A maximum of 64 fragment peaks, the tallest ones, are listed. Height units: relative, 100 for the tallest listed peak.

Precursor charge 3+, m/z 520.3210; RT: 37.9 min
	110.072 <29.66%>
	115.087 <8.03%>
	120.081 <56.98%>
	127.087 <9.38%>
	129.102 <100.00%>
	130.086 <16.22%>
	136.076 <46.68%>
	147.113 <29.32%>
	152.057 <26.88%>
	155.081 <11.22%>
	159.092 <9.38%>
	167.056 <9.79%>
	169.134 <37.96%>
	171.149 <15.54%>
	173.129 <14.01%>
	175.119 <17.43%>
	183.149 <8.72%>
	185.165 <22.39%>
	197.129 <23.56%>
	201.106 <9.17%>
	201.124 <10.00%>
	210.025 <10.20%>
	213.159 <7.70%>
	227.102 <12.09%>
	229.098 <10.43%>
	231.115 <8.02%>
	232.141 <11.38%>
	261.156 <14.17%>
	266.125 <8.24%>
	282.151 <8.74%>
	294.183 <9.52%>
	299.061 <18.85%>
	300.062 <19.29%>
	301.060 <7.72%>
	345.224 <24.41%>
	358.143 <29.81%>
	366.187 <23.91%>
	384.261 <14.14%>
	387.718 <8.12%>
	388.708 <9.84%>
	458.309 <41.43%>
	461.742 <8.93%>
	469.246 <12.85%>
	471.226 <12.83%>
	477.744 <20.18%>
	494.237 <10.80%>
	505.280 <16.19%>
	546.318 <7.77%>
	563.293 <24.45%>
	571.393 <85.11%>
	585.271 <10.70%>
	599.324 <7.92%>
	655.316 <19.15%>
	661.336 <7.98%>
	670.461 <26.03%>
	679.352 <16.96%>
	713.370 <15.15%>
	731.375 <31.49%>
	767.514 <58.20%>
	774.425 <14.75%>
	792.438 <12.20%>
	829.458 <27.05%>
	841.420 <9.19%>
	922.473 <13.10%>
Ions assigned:
175.119,y(1)
232.141,y(2)
345.224,y(3)
458.309,y(4)
571.393,y(5)
670.461,y(6)
767.514,y(7)
384.261,y(7)++
494.237,b(4)
679.352,b(6)
792.438,b(7)
661.336,b(6)-H2O
774.425,b(7)-H2O
387.718,b(7)-H2O++
201.124,a(2)
110.072,immonium H
Possible identities: {"IDHQGKLPVLLLGR": 0.99}
Elemental formula: C71H123N21O18 | Precursor mass error: +3.6 ppm | Cleavages seen: 9 of 13 | Organism: Homo sapiens | Neutral mass: 1557.941 Da | Residues the ladder does not order: I1-Q4, G5-K6

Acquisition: Derived from Homo sapiens. The sample: material: dermis (de-epithelialized skin); extract: 0.5 M sodium chloride (loosely bound ECM fraction). The peptides result from digestion with trypsin. Data acquired on Q Exactive.